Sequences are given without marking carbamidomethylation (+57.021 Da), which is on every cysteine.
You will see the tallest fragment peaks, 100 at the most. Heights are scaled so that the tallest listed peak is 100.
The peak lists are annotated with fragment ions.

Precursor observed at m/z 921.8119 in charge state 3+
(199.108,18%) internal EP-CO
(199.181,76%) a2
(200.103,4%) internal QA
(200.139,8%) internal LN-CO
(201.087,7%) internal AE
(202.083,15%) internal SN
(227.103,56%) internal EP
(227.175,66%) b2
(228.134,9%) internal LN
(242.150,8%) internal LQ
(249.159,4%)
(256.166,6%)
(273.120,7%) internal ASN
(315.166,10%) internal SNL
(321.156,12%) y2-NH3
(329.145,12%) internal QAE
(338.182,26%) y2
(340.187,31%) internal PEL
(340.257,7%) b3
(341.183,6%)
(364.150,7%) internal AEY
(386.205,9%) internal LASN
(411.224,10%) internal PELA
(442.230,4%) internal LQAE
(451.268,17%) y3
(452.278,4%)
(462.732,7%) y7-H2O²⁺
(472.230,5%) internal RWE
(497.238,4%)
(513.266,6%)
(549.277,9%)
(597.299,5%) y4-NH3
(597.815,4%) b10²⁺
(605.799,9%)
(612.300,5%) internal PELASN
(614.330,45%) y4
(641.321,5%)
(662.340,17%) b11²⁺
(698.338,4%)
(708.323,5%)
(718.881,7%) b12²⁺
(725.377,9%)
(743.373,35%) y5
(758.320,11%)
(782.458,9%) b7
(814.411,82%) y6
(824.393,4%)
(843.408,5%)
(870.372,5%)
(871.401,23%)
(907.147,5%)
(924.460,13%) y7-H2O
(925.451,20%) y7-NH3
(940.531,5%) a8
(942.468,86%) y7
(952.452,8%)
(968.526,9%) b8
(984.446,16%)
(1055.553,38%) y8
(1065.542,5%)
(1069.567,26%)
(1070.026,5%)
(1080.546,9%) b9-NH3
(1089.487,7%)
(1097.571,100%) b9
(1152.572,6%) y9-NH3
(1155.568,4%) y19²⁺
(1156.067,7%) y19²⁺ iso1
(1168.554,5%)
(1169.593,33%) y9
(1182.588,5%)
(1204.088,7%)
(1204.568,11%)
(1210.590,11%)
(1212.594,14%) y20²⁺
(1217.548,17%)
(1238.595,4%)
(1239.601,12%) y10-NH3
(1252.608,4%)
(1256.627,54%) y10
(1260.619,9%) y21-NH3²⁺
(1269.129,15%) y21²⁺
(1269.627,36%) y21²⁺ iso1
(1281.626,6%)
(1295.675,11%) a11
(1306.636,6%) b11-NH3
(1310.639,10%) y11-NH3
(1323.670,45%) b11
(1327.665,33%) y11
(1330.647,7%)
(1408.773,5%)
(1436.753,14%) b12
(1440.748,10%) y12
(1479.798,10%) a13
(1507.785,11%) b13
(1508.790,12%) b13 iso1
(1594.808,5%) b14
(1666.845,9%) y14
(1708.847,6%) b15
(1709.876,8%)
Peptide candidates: {"LLLNGDRWEPELASNLQAEYLYR": "confident, 99%"}
Modifications: none | Chemical formula: C125H191N33O38 | Theoretical neutral mass: 2762.4028 Da | Cleavages seen: 18 of 22 | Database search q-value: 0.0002 | Protein match: Probable NADH dehydrogenase [ubiquinone] iron-sulfur protein 8, mitochondrial (ndus-8, Q22619) | Protein positions: 190-212 | Organism: Caenorhabditis elegans

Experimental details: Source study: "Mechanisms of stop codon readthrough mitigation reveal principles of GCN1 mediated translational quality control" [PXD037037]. The study's record names Caenorhabditis elegans and Homo sapiens. Proteins were proteolysed with trypsin. MS/MS on Q Exactive HF, fragmentation by HCD.